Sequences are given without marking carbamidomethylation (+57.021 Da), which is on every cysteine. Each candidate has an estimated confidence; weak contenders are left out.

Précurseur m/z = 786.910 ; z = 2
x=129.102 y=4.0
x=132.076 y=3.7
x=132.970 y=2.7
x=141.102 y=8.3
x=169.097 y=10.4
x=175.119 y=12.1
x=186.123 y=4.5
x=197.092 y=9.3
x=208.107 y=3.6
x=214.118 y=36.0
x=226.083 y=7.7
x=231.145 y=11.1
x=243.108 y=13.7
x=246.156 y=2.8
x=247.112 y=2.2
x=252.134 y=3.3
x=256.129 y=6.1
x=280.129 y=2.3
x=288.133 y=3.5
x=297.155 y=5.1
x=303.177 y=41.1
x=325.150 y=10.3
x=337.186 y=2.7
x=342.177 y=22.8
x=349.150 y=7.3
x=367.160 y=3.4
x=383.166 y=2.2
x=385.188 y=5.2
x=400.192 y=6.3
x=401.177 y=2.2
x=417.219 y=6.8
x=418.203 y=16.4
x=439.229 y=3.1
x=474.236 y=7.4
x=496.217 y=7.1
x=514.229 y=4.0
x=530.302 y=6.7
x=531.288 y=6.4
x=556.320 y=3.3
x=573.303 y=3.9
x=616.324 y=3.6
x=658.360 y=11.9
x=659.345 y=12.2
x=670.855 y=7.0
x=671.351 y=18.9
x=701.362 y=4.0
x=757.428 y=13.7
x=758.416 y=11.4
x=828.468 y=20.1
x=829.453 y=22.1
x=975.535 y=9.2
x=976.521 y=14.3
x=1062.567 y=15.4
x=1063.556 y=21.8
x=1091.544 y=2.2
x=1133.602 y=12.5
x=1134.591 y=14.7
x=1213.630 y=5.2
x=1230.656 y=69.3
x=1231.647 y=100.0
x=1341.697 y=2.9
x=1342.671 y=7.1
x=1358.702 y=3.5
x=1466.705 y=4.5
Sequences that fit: {"VNQPASFAVQLN(+0.98)GAR": "high, 98%"}
Modified residues: deamidation on N12; Elemental formula: C68H109N21O22; Monoisotopic mass: 1571.8056 Da; Intensity explained: 63%; Bonds covered: 13 of 14
Ions assigned:
x=129.102 y=4.0 (?)
x=132.076 y=3.7 (?)
x=132.970 y=2.7 (?)
x=141.102 y=8.3 (PA-CO internal)
x=169.097 y=10.4 (PA internal)
x=175.119 y=12.1 (y1)
x=186.123 y=4.5 (a2)
x=197.092 y=9.3 (b2-NH3)
x=208.107 y=3.6 (?)
x=214.118 y=36.0 (b2)
x=226.083 y=7.7 (?)
x=231.145 y=11.1 (?)
x=243.108 y=13.7 (NQ internal)
x=246.156 y=2.8 (y2)
x=247.112 y=2.2 (?)
x=252.134 y=3.3 (?)
x=256.129 y=6.1 (PAS internal)
x=280.129 y=2.3 (?)
x=288.133 y=3.5 (?)
x=297.155 y=5.1 (QPA internal)
x=303.177 y=41.1 (y3)
x=325.150 y=10.3 (b3-NH3)
x=337.186 y=2.7 (?)
x=342.177 y=22.8 (b3)
x=349.150 y=7.3 (?)
x=367.160 y=3.4 (?)
x=383.166 y=2.2 (?)
x=385.188 y=5.2 (?)
x=400.192 y=6.3 (y4-H2O)
x=401.177 y=2.2 (y4-NH3)
x=417.219 y=6.8 (?)
x=418.203 y=16.4 (y4)
x=439.229 y=3.1 (b4)
x=474.236 y=7.4 (PASFA internal)
x=496.217 y=7.1 (?)
x=514.229 y=4.0 (?)
x=530.302 y=6.7 (?)
x=531.288 y=6.4 (y5)
x=556.320 y=3.3 (?)
x=573.303 y=3.9 (PASFAV internal)
x=616.324 y=3.6 (y12++)
x=658.360 y=11.9 (?)
x=659.345 y=12.2 (y6)
x=670.855 y=7.0 (?)
x=671.351 y=18.9 (y13-H2O++)
x=701.362 y=4.0 (?)
x=757.428 y=13.7 (?)
x=758.416 y=11.4 (y7)
x=828.468 y=20.1 (?)
x=829.453 y=22.1 (y8)
x=975.535 y=9.2 (?)
x=976.521 y=14.3 (y9)
x=1062.567 y=15.4 (?)
x=1063.556 y=21.8 (y10)
x=1091.544 y=2.2 (?)
x=1133.602 y=12.5 (?)
x=1134.591 y=14.7 (y11)
x=1213.630 y=5.2 (y12-H2O)
x=1230.656 y=69.3 (?)
x=1231.647 y=100.0 (y12)
x=1341.697 y=2.9 (y13-H2O)
x=1342.671 y=7.1 (y13-NH3)
x=1358.702 y=3.5 (?)
x=1466.705 y=4.5 (?)

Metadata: This one is from Homo sapiens. Recorded for this sample: clinical group: histologically normal; time: adult; material: colon; extract: basic reversed-phase peptide fractionation; method: basic reversed-phase fractionation, LTQ Orbitrap Elite; fraction: 16. Enzyme used for proteolysis: trypsin. MS2 fragmentation method: HCD.